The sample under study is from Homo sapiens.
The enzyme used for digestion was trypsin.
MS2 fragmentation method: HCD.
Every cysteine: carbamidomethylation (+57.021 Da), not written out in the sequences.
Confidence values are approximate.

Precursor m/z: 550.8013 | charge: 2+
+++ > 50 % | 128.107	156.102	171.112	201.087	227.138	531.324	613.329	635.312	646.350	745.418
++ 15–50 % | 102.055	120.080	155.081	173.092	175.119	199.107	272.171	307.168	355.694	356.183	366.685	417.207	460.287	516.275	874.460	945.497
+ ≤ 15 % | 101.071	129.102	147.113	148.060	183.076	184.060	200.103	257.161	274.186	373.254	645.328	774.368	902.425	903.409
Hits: {"(ac)-IAEVDASVVR": "firm"}
Mods: acetylation on the N-terminus; Elemental formula: C47H81N13O17; Precursor error: +0.6 ppm; Bond coverage: 9 of 9; Organism: Homo sapiens; Residues the ladder does not order: none
Peak identities: y1 175.119, y2 274.186, y3 373.254, y4 460.287, y5 531.324, y6 646.350, y7 745.418, y8 874.460, y9 945.497, b1 156.102, b2 227.138, b3 356.183, y2-NH3 257.161, a1 128.107, int(AE-CO) 173.092, int(AE-H2O) 183.076, int(AE) 201.087, Imm-E 102.055